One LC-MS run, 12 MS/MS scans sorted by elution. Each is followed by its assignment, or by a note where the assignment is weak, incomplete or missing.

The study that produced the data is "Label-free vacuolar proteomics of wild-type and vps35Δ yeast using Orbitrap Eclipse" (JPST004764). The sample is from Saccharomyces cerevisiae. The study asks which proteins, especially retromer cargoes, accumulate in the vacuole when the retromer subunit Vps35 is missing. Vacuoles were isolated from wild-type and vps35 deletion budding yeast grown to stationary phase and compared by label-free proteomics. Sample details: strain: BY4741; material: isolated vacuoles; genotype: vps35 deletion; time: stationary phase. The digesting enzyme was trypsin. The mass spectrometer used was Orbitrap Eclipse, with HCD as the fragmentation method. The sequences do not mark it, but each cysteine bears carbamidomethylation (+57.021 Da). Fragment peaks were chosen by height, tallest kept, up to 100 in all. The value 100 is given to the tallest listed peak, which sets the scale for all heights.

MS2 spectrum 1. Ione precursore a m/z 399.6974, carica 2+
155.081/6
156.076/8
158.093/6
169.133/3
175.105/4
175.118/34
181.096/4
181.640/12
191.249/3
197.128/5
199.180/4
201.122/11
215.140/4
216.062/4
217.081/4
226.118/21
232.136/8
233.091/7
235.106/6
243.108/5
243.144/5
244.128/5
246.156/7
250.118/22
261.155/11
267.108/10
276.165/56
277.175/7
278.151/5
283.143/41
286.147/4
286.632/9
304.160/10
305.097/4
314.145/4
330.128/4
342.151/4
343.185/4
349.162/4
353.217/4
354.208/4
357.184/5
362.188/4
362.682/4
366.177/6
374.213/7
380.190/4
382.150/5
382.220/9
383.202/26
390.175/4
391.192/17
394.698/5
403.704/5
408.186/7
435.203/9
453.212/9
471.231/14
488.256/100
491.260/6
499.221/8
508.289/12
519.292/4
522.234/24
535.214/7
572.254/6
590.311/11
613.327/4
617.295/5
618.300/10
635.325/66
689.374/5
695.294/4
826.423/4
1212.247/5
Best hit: no peptide assigned

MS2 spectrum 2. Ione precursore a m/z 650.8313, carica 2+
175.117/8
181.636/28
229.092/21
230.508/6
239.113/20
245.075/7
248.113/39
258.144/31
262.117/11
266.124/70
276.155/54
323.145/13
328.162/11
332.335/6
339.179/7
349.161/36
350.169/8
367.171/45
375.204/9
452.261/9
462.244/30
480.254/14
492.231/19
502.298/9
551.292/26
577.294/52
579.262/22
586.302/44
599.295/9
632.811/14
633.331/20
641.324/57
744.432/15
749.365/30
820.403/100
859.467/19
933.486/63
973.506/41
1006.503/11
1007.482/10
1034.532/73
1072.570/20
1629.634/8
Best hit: none found
Some peaks fit a peptide that may have been co-isolated: GAHTIAVASTDEK, charge 2, m/z 650.33; its peaks: 266.124: b3; 276.155: y2; 367.171: b4; 480.254: b5; 492.231: y4; 551.292: b6; 579.262: y5; 749.365: y7; 820.403: y8; 933.486: y9; 1034.532: y10

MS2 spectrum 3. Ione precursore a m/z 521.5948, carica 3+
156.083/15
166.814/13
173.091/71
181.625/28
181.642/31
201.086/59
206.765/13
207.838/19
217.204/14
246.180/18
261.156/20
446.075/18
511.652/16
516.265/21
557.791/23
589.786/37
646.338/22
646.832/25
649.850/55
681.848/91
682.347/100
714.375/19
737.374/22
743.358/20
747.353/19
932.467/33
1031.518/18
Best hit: no reliable match

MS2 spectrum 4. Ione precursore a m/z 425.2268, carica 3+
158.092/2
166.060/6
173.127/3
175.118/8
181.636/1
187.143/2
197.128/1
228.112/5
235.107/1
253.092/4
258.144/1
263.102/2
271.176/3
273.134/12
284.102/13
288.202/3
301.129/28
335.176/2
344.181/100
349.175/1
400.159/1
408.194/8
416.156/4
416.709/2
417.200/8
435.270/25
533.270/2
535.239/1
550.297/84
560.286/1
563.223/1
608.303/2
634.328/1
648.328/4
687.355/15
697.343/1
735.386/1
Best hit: no confident match

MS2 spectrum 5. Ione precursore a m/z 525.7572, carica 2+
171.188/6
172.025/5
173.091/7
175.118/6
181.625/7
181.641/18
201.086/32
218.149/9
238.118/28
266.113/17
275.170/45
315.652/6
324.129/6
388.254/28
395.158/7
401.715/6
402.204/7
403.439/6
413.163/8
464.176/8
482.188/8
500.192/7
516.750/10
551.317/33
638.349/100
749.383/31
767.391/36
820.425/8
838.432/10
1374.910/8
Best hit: unidentified

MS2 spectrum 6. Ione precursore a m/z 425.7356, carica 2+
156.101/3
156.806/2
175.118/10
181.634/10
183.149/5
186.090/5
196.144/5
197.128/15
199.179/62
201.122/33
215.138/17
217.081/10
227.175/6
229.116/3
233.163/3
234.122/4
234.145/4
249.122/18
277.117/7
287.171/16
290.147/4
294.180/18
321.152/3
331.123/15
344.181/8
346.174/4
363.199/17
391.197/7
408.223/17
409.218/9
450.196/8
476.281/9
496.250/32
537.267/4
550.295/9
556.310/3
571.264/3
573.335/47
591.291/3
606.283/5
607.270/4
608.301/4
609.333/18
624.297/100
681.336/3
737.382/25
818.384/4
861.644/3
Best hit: LISENFK [0.95]
Fragment ions: 624.297: y5; 199.179: a2; 737.382: y6; 294.180: y2; 408.223: y3; 331.123: int SEN; 391.197: y3-NH3; 227.175: b2; 606.283: y5-H2O; 537.267: y4; 607.270: y5-NH3

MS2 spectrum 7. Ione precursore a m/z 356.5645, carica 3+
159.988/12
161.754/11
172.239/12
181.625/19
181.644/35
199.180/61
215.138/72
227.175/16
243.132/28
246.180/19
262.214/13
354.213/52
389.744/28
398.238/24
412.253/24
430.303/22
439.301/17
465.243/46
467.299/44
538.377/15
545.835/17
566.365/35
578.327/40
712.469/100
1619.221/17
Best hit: no peptide assigned

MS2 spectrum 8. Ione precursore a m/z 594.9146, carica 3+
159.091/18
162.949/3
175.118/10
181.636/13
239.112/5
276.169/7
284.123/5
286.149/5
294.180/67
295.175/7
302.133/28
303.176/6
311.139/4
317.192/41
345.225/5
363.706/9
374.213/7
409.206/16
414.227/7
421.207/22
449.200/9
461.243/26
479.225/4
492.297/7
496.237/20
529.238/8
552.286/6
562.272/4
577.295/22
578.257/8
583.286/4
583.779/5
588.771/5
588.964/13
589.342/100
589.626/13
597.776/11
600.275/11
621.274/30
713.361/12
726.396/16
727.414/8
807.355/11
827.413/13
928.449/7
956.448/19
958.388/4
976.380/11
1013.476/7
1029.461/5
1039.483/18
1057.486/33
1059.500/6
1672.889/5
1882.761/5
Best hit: QHAM[+15.9949]SFEEWCSAGAR [0.90]
Fragment ions: 621.274: y6; 302.133: y6-H2O 2+; 461.243: y5; 159.091: imm W; 807.355: y7; 976.380: b8; 175.118: y1; 374.213: y4; 303.176: y3; 286.149: y3-NH3; 311.139: y6 2+
Likely also present: ERQDAINETHPFGIR, charge 3, m/z 594.97; its peaks: 345.225: y3; 529.238: b4; 589.342: y5; 600.275: b5; 726.396: y6; 1057.486: b9

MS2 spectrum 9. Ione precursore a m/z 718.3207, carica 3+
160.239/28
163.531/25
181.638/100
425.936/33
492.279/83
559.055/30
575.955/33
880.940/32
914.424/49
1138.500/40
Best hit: KLDEGDAANTGDETEDPFTK [0.60]; alternatively something else [0.40]
Fragment ions: 492.279: y4; 914.424: b9; 1138.500: y10

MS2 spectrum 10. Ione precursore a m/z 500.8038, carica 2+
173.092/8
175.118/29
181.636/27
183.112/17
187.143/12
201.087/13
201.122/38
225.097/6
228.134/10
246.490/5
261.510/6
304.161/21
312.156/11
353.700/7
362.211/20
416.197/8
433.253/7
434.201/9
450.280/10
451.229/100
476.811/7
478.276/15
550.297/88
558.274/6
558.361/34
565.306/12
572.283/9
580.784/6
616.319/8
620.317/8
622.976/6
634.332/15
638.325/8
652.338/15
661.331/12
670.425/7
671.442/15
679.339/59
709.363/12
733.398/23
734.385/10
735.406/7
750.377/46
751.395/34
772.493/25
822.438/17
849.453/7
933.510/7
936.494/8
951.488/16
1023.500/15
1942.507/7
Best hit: no confident match
Some peaks fit a peptide that may have been co-isolated: INLHSSVAEVFER, charge 3, m/z 500.93; its peaks: 175.118: y1; 228.134: b2; 304.161: y2; 451.229: y3; 478.276: b4; 550.297: y4; 565.306: b5; 652.338: b6; 679.339: y5; 750.377: y6; 951.488: b9

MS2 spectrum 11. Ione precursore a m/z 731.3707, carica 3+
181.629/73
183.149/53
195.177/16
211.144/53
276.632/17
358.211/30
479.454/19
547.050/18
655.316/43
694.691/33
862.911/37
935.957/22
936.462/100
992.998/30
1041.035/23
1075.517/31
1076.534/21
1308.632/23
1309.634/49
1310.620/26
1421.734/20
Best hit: no confident match

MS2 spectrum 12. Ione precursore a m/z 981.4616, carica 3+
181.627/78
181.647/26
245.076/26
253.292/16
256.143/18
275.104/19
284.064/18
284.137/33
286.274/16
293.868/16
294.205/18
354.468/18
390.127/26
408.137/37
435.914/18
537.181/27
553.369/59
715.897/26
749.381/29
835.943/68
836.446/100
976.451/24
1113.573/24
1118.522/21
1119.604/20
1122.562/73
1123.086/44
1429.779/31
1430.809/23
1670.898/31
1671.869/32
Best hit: no reliable match